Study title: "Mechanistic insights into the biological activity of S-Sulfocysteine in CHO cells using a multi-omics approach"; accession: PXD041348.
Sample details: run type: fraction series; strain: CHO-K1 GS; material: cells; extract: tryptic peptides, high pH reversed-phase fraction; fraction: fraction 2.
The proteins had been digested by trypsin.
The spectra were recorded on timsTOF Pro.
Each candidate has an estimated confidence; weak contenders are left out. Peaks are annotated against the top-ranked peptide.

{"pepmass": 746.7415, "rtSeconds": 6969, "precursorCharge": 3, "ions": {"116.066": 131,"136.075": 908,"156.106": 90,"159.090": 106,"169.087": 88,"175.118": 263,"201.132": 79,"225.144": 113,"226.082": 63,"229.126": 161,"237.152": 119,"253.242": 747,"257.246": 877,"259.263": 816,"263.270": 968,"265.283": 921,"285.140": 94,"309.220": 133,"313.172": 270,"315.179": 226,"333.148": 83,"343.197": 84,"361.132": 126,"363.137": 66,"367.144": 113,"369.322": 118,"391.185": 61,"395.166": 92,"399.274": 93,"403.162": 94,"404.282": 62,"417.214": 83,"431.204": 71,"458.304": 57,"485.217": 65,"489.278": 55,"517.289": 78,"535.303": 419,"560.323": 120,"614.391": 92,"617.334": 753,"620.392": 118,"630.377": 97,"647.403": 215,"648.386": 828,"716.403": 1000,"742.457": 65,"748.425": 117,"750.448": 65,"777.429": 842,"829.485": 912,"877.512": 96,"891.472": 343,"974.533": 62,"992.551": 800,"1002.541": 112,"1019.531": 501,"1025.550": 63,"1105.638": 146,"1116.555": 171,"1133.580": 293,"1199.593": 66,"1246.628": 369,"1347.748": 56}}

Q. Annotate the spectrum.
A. 175.118 y1, 489.278 y4, 617.334 y6, 716.403 y7, 829.485 y8, 992.551 y9, 1105.638 y10, 1347.748 y12, 535.303 b2, 648.386 b3, 777.429 b4, 891.472 b5, 1019.531 b6, 1133.580 b7, 974.533 y9-H2O, 517.289 b2-H2O, 630.377 b3-H2O, 1116.555 b7-NH3, 620.392 a3, 136.075 imm Y

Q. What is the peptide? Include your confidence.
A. (tmtpro)-ETIENQNLYLVGASNIR [99%]
Looks chimeric with: (tmtpro)-VVSGMVNC(cam)NDDQGVLLGR/3 at m/z 746.38, with 458.304 y4, 647.403 b4, 742.457 y7, 877.512 b6